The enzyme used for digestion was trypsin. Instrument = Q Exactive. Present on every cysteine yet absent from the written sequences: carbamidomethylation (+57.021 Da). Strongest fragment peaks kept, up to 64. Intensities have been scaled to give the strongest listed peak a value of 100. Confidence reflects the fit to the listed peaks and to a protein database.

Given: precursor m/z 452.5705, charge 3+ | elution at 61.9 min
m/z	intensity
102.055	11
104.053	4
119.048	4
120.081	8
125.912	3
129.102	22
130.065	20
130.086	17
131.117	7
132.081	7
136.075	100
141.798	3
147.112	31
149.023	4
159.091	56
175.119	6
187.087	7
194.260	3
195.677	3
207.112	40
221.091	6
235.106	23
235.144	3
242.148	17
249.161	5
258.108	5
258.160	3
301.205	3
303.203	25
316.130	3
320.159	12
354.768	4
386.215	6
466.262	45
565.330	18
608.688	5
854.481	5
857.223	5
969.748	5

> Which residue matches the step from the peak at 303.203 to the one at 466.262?
The residue mass of tyrosine (Y) is 163.063, which matches the gap of 163.059.

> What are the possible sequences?
AYLQEWVYGVK
Probability correct: 0.98
Alternative assignments: -

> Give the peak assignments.
* 102.055 = E immonium
* 129.102 = y1-H2O
* 130.086 = y1-NH3
* 136.075 = Y immonium
* 147.112 = y1
* 159.091 = W immonium
* 207.112 = a2
* 221.091 = int. YG
* 235.106 = b2
* 242.148 = int. LQ
* 258.108 = int. QE
* 303.203 = y3
* 320.159 = int. VYG
* 466.262 = y4
* 565.330 = y5

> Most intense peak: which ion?
m/z 136.075 is assigned as Y immonium, that is, the immonium ion of tyrosine.